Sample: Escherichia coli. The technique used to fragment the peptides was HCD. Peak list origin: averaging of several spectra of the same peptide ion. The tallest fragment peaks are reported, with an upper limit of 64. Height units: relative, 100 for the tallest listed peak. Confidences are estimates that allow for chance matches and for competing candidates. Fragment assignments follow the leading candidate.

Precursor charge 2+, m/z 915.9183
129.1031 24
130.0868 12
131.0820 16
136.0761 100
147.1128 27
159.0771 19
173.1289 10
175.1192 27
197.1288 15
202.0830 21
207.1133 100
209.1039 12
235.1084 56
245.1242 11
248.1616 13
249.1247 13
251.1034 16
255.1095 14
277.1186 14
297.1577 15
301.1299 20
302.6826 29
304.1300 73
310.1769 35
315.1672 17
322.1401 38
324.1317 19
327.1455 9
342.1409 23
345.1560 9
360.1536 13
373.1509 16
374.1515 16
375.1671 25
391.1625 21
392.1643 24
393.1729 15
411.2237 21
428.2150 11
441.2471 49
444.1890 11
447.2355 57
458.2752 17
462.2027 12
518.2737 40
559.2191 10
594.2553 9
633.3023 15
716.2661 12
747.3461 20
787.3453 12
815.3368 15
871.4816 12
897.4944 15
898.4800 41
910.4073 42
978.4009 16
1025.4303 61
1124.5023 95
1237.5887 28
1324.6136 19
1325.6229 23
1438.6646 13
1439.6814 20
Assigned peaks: 147.1128 y1 | 310.1769 y2 | 447.2355 y3 | 518.2737 y4 | 633.3023 y5 | 747.3461 y6 | 910.4073 y7 | 1025.4303 y8 | 1124.5023 y9 | 1237.5887 y10 | 1324.6136 y11 | 1438.6646 y12 | 235.1084 b2 | 322.1401 b3 | 594.2553 b6 | 129.1031 y1-H2O | 130.0868 y1-NH3 | 304.1300 b3-H2O | 375.1671 b4-H2O | 207.1133 a2 | 131.0820 int(SA-CO) | 159.0771 int(SA) | 202.0830 int(NS) | 209.1039 int(AH) | 251.1034 int(YS) | 297.1577 int(NSI-H2O) | 301.1299 int(HY) | 315.1672 int(NSI) | 324.1317 int(DAH) | 360.1536 int(SANS) | 136.0761 imm. Y | 1325.6229 y11 iso1 | 1439.6814 y12 iso1
Shortlist:
1. AYSANSIVDYNDAHYK (confidence 99%)
Formula: C81H115N21O28
Calculated mass: 1829.8220 Da
Order not shown by the fragments: A1-Y2